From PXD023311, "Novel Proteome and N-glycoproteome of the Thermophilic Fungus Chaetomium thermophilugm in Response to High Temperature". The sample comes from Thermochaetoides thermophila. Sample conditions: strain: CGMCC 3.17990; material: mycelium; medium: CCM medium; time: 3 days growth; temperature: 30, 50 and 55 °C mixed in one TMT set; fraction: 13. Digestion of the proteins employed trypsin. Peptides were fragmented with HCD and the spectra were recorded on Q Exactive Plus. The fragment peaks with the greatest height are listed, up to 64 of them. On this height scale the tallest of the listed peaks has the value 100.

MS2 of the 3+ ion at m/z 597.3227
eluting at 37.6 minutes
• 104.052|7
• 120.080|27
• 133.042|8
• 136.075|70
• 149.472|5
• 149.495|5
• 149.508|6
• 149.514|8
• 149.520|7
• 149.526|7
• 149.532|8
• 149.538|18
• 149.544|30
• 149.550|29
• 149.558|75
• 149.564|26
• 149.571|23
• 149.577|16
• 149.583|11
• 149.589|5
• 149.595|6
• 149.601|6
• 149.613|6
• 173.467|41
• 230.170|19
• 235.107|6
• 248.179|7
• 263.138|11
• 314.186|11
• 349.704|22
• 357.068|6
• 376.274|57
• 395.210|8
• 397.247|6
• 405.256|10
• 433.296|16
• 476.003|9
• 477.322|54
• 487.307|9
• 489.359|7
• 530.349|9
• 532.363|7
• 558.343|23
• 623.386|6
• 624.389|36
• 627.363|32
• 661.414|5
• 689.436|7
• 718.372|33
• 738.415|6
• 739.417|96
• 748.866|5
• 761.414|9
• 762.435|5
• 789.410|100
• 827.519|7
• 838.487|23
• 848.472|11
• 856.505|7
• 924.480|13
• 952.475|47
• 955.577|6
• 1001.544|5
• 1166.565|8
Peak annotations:
ion	m/z
y1+ +K[TMT6plex]	376.274
y2+ +T	477.322
y3+ +F	624.389
y4+ +D	739.417
y5+ +V	838.487
y6+ +Y	1001.544
b3+ +[TMT6plex]-SLG	487.307
b4+ +A	558.343
b5+ +C[Carbamidomethyl]	718.372
b6+ +A	789.410
b7+ +Y	952.475
b9+ +VD	1166.565
a4+	530.349
a6+	761.414
a7+	924.480
int AY	235.107
int YV	263.138
imm(F)	120.080
imm(C(cam))	133.042
imm(Y)	136.075
whole tag	230.170
Match: [TMT6plex]-SLGAC[Carbamidomethyl]AYVDFTK[TMT6plex] (high, 99%)
Modifications: a TMT 6/10/11-plex tag on the N-terminus, carbamidomethylation on C5 and a TMT 6/10/11-plex tag on K12 | Molecular formula: C75[13C]8H130N16[15N]2O23S | Explained intensity: 55% | Bonds covered: 9 of 11 | From protein: alcohol dehydrogenase (CTHT_0004620, G0RXX4) | Location: 216-227 | Order taken from the database: S1-G3